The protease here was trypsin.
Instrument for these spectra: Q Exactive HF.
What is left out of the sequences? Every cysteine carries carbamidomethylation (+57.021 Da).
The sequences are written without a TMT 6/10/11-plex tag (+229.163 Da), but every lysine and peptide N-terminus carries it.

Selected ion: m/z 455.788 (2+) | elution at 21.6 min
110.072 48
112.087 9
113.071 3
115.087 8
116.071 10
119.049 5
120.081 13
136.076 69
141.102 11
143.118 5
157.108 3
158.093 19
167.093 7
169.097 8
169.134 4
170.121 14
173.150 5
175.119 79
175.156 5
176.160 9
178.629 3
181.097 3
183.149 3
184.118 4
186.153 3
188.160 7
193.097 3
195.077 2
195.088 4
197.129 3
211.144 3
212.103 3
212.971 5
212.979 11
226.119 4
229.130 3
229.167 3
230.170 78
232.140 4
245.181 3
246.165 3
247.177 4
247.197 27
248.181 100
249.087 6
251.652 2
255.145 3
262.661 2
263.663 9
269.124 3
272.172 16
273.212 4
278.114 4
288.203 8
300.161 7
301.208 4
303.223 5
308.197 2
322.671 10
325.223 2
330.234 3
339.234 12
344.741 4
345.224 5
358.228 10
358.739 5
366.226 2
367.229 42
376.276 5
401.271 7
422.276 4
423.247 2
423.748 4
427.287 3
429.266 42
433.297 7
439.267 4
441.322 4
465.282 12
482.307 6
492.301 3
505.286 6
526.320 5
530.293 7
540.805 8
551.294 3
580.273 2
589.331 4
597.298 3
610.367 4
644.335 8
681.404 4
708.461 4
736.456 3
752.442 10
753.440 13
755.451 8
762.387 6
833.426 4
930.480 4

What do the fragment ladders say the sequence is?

For the precursor at m/z 455.788 in charge state 2+, the neutral mass is 909.561 Da.

For the y series, read from the C-terminus and start from water plus a proton (19.018):
y1 175.119: +156.101 = R
y2 288.203: +113.084 = L/I
y4 482.307: +194.104 = possibly P + P
y? 610.367: +128.060 = a gap that fits Q, or A + G (order open)
Delta (MH+ - last y): 300.20 = A with the terminal +229.16

The b ions, taken from the N-terminus, build up from a proton (1.007):
b1 301.208: +300.201 = A with the terminal +229.16
b2 358.228: +57.020 = G
b3 429.266: +71.038 = A
b4 526.320: +97.054 = P
b6 736.456: +210.136 = a gap that fits L/I + P (order open)
Remaining mass between the last b ion and MH+ - H2O: 156.10 = R

Joining the ladders at b 526.320 and y 288.203: 97.05 = P

matched_peptide = AGAPPLR; calculated_mass = 909.560 Da. The steps do not tell L from I, so the letters chosen there are not shown by the ladders.

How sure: secure, 99%
Identified fragments:
112.087,immonium R-17
157.108,y1-18
158.093,y1-17
175.119,y1
226.119,internal GAP
230.170,whole tag
273.212,a1
288.203,y2
301.208,b1
308.197,internal PPL
330.234,a2
358.228,b2
401.271,a3
429.266,b3
465.282,y4-17
482.307,y4
526.320,b4
610.367,y6
708.461,a6
736.456,b6